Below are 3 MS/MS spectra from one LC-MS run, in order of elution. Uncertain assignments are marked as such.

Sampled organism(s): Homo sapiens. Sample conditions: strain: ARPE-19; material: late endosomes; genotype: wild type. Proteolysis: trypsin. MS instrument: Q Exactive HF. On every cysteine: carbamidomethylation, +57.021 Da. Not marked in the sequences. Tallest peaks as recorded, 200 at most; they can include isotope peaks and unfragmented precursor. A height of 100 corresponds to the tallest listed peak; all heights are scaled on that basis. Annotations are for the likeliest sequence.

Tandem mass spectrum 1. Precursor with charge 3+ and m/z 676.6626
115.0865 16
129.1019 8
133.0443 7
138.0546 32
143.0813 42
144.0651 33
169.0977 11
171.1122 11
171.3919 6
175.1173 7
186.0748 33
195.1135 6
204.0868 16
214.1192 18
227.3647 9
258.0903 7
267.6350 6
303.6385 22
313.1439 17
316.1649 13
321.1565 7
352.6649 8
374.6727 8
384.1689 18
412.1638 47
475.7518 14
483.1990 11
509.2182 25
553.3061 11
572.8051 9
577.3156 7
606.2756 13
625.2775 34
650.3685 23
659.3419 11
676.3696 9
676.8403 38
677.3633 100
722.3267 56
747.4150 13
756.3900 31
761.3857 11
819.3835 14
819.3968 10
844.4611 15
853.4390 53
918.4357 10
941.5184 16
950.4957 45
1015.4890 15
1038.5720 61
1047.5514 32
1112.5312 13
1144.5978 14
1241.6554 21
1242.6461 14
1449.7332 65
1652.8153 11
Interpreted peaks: -
Best candidate: no reliable match

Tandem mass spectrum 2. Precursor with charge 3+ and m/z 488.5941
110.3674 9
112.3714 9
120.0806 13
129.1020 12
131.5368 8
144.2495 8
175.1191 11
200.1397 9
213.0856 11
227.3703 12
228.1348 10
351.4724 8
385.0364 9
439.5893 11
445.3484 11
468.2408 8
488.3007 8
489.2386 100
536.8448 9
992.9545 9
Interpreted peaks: -
Best candidate: unknown

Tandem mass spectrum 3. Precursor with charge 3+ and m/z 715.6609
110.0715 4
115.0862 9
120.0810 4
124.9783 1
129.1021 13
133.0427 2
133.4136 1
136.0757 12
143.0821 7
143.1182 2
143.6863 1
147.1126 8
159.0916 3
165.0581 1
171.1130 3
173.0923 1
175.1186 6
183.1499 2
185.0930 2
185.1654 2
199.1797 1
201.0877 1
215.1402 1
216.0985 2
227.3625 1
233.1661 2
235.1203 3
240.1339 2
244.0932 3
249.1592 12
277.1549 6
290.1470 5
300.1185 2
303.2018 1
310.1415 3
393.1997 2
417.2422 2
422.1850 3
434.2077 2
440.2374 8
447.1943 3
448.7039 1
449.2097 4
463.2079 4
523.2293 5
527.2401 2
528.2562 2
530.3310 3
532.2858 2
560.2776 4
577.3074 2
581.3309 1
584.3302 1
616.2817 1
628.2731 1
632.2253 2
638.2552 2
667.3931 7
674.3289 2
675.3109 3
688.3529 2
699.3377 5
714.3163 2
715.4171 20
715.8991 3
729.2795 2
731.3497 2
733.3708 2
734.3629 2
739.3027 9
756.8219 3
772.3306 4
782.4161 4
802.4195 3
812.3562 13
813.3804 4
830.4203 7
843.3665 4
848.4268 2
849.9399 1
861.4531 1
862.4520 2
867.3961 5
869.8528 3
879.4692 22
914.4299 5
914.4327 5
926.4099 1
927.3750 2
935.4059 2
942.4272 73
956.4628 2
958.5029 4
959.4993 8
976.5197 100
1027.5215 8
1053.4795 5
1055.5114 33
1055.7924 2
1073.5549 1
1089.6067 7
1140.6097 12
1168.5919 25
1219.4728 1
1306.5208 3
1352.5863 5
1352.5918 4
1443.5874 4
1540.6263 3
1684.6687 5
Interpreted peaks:
110.0715,Imm-H
120.0810,Imm-F
136.0757,Imm-Y
175.1186,y1
249.1592,a2
277.1549,b2
290.1470,y2
812.3562,y6
869.8528,y14-NH3++
926.4099,y15-NH3++
927.3750,y7
1219.4728,y9
1306.5208,y10
1443.5874,y11
1540.6263,y12
Best candidate: LYLQSPHSYEDPYFDDR, 70%; or another sequence or form, 30%
Probably mixed in: VANREENEILPPDHLNGVK, charge 3, m/z 715.37; its peaks: y1 147.1126, b2 171.1130, y3 303.2018, y4 417.2422, y5 530.3310, b6 699.3377, y7 782.4161, b7 813.3804, y8 879.4692, b8 942.4272, y9 976.5197, b9 1055.5114, y10 1089.6067, b10 1168.5919